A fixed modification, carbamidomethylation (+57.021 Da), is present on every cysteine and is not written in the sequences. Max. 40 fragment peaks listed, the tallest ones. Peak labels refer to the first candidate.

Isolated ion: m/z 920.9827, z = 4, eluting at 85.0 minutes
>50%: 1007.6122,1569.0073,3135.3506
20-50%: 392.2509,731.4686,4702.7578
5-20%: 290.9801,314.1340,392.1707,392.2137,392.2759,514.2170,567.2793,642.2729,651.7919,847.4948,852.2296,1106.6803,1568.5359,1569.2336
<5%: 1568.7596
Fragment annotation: 731.4686: y7, 1007.6122: y9, 1106.6803: y10, 314.1340: int(PTD), 514.2170: int(PDTAE), 567.2793: int(PTDGPV), 642.2729: int(PDTAEQ)
Leading candidate: LGADGLAALGQSNAQPTDGPVPDTAEQVYISSLALLK
ID confidence: 0.60
Measured neutral mass: 3679.902 Da

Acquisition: The origin of the sample is Schistosoma mansoni. Sample conditions: material: esophageal fragment; time: adult, 45 days after mouse infection. Proteolysis: trypsin.